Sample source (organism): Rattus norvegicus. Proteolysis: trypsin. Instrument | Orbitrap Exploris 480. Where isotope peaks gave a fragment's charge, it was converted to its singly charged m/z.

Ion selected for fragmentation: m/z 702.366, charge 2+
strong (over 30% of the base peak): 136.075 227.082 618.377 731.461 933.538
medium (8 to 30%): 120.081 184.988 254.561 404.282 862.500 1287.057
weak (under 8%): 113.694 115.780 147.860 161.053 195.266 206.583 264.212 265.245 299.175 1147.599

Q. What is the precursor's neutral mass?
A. Using (m/z − 1.00728) × 2, the mass is 1402.717 Da.

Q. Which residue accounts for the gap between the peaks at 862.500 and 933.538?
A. It works out to 71.038, which fits alanine (A) (residue mass 71.037).

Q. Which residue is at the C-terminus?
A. Serine (S)

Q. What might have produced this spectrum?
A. [TMTpro]-VVDLMAYMAS, probability 0.99

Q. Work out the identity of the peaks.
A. 136.075 (Imm-Y) | 731.461 (b4) | 933.538 (b6) | 618.377 (b3) | 862.500 (b5) | 404.282 (b1)

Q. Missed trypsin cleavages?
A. Zero missed sites.

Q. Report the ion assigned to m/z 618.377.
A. The peak at m/z 618.377 is assigned to b3, which represents the first 3 residues (VVD), charge 1+.

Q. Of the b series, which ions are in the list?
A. b1, b3, b4, b5 and b6.

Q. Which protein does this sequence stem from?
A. Glyceraldehyde-3-phosphate dehydrogenase (Gapdh, P04797), residues 322 to 331; it is shared, with other genes numbering 8.